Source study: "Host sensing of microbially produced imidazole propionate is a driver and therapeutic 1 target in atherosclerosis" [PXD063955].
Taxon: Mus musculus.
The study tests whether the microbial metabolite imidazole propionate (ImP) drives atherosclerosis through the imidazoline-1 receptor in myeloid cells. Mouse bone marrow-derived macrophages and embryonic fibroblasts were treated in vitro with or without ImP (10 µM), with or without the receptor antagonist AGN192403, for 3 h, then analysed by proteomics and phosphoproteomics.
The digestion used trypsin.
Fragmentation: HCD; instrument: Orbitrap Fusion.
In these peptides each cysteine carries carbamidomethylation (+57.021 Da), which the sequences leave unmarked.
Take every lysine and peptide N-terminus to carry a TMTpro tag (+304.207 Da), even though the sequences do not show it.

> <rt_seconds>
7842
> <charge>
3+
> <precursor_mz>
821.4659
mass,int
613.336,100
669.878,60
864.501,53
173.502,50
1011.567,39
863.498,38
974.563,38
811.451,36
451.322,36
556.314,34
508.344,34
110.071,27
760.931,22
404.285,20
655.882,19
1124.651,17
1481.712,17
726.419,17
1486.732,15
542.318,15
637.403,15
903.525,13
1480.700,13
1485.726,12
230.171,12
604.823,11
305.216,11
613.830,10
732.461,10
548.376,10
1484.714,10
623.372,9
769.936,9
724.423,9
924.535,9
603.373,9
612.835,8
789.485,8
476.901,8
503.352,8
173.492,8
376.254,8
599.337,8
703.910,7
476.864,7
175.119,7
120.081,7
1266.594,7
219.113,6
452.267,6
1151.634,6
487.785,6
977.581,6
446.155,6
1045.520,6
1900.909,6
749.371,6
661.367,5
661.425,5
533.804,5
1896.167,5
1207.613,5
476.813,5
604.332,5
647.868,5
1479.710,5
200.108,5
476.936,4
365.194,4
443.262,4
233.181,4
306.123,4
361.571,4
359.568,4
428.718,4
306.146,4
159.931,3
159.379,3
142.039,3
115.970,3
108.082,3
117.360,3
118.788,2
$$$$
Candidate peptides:
1. VVGTQNAHNLISISTDGK [very high, 99%]
Modifications: only the fixed ones
Molecular formula: C94[13C]14H182N26[15N]4O34
Calculated mass: 2461.3786 Da
Share of listed intensity explained: 53%
Observed mass: 2461.376 Da
Peptide ends: one end was not made by the enzyme
Order taken from the database: G3-T4
Identified fragments: imm H at 110.071, whole tag at 305.216, int(HNL) at 365.194, b(1) at 404.285, y(1) at 451.322, b(2) at 503.352, y(2) at 508.344, b(8)²⁺ at 556.314, b(9)-H2O²⁺ at 604.332, b(9)-NH3²⁺ at 604.823, b(9)²⁺ at 613.336, y(3) at 623.372, b(10)-NH3²⁺ at 661.367, b(4) at 661.425, b(10)²⁺ at 669.878, y(4) at 724.423, b(11)²⁺ at 726.419, b(12)-H2O²⁺ at 760.931, b(12)²⁺ at 769.936, b(5) at 789.485, y(5) at 811.451, b(6) at 903.525, y(6) at 924.535, b(7) at 974.563, y(7) at 1011.567, y(8) at 1124.651